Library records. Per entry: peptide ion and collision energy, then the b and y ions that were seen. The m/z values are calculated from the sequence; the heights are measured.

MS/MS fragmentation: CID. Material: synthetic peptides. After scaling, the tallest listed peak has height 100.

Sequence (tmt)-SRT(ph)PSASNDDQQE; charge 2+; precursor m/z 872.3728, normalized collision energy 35
276.119 1 y2
317.202 1 b1
404.178 4 y3
455.223 1 b6²⁺
473.303 5 b2
519.205 4 y4
555.761 10 b8²⁺
613.274 16 b9²⁺
634.231 1 y5
654.317 4 b3
670.788 18 b10²⁺
734.817 11 b11²⁺
748.274 3 y6
798.846 18 b12²⁺
835.306 9 y7
838.402 6 b5
906.344 8 y8
909.439 12 b6
1090.428 100 y10
1110.514 3 b8
1225.541 13 b9
1340.568 18 b10
1468.627 1 b11

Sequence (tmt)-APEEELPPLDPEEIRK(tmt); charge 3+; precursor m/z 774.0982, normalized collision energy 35
301.207 3 b1
323.234 5 y3²⁺
376.276 4 y1
387.755 4 y4²⁺
500.803 100 y6²⁺
527.303 2 b3
656.345 2 b4
663.385 1 y9²⁺
711.911 13 y10²⁺
785.388 5 b5
832.975 1 y12²⁺
897.496 2 y13²⁺
898.472 13 b6
973.009 1 b15²⁺
1000.599 7 y6
1010.544 14 y15²⁺
1320.688 25 b10
1325.763 1 y9
1422.815 2 y10

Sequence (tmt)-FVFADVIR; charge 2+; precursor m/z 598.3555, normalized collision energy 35
175.119 6 y1
288.203 1 y2
377.239 13 b1
387.271 71 y3
476.307 12 b2
502.298 2 y4
573.336 3 y5
623.375 8 b3
694.413 5 b4
720.404 12 y6
809.440 100 b5
819.472 17 y7
908.508 26 b6
1021.592 13 b7

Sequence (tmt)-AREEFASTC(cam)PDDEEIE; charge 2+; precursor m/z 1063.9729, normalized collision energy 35
457.308 4 b2
561.293 2 b8²⁺
586.351 9 b3
641.308 6 b9²⁺
715.394 6 b4
747.348 46 b11²⁺
749.284 1 y6
804.862 97 b12²⁺
846.336 11 y7
862.462 5 b5
869.383 27 b13²⁺
933.904 100 b14²⁺
990.446 47 b15²⁺
1006.367 4 y8
1020.531 6 b7
1121.579 6 b8
1194.447 1 y10
1265.484 2 y11
1281.609 8 b9
1493.689 3 b11
1608.716 3 b12
1737.759 1 b13
1866.801 2 b14

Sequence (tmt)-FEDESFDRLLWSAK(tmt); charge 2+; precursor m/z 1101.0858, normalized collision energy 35
376.276 19 y1
377.239 14 b1
447.313 13 y2
506.281 18 b2
534.345 31 y3
551.850 28 y7²⁺
609.364 2 y8²⁺
621.308 100 b3
628.293 3 b8²⁺
682.898 1 y9²⁺
684.835 2 b9²⁺
720.424 33 y4
726.414 29 y10²⁺
741.377 5 b10²⁺
750.351 32 b4
790.935 75 y11²⁺
833.508 22 y5
834.417 15 b11²⁺
837.383 13 b5
848.449 33 y12²⁺
877.933 3 b12²⁺
912.970 3 y13²⁺
913.452 13 b13²⁺
946.592 27 y6
984.451 15 b6
1102.693 14 y7
1217.720 6 y8
1255.579 11 b8
1364.789 7 y9
1368.663 9 b9
1451.821 28 y10
1481.747 19 b10
1580.863 44 y11
1667.827 16 b11
1695.890 9 y12
1754.859 5 b12
1824.933 7 y13
1825.896 16 b13

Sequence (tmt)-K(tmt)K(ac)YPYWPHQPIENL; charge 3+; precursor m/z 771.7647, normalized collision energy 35
246.145 2 y2
294.218 2 b1²⁺
375.187 5 y3
379.270 2 b2²⁺
460.802 6 b3²⁺
488.271 3 y4
567.291 4 y9²⁺
585.324 100 y5
587.428 2 b1
590.860 16 b5²⁺
648.822 5 y10²⁺
683.900 42 b6²⁺
697.349 2 y11²⁺
713.383 33 y6
732.426 4 b7²⁺
757.534 3 b2
778.880 1 y12²⁺
800.956 46 b8²⁺
850.442 6 y7
863.933 5 y13²⁺
864.985 100 b9²⁺
913.511 1 b10²⁺
920.597 3 b3
947.495 30 y8
970.053 5 b11²⁺
1034.575 7 b12²⁺
1133.574 6 y9
1180.713 2 b5
1296.637 2 y10
1366.792 7 b6
1393.690 7 y11

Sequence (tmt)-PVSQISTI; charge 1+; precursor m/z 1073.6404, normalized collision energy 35
426.291 21 b2
513.323 19 b3
641.382 80 b4
754.466 100 b5
841.498 56 b6
942.546 60 b7

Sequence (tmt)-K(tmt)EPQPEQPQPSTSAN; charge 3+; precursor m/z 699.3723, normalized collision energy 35
291.130 1 y3
358.739 1 b2²⁺
392.178 1 y4
471.295 6 b4²⁺
576.262 17 y6
584.342 10 b6²⁺
587.428 1 b1
648.372 36 b7²⁺
760.927 100 b9²⁺
801.374 7 y8
852.970 10 b11²⁺
903.494 19 b12²⁺
929.432 1 y9
947.010 8 b13²⁺
982.528 6 b14²⁺

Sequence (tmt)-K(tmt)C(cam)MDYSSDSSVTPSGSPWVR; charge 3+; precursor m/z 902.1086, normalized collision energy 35
374.233 1 b2²⁺
439.753 2 b3²⁺
443.233 3 y8²⁺
493.756 3 y9²⁺
497.267 50 b4²⁺
557.319 9 y4
578.798 7 b5²⁺
586.807 2 y11²⁺
587.428 3 b1
622.314 11 b6²⁺
630.323 2 y12²⁺
644.352 3 y5
665.830 11 b7²⁺
687.836 3 y13²⁺
701.373 7 y6
723.344 100 b8²⁺
731.352 1 y14²⁺
747.459 2 b2
766.860 26 b9²⁺
774.868 1 y15²⁺
788.405 11 y7
810.376 48 b10²⁺
856.400 6 y16²⁺
859.910 40 b11²⁺
878.499 5 b3
885.458 74 y8
910.434 13 b12²⁺
958.960 1 b13²⁺
979.433 1 y18²⁺
986.505 47 y9
993.526 9 b4
1002.476 2 b14²⁺
1059.449 1 y19²⁺
1074.503 8 b16²⁺
1085.574 14 y10
1123.030 1 b17²⁺
1156.589 3 b5
1172.606 11 y11
1216.069 3 b18²⁺
1243.622 4 b6
1259.638 23 y12
1265.603 8 b19²⁺
1330.654 2 b7
1374.665 3 y13
1445.681 2 b8
1461.697 4 y14
1532.713 1 b9
1548.729 2 y15
1619.745 1 b10
1711.792 8 y16
1718.813 2 b11
1819.861 1 b12

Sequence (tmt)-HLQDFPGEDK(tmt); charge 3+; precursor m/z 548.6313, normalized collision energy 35
304.690 6 b3²⁺
362.203 46 b4²⁺
367.229 3 b1
376.276 11 y1
387.713 100 y5²⁺
435.737 25 b5²⁺
461.248 10 y6²⁺
480.313 3 b2
484.264 11 b6²⁺
491.303 20 y2
512.774 9 b7²⁺
577.296 17 b8²⁺
608.372 4 b3
620.345 10 y3
634.809 7 b9²⁺
677.367 23 y4
723.399 14 b4
774.419 42 y5
870.467 52 b5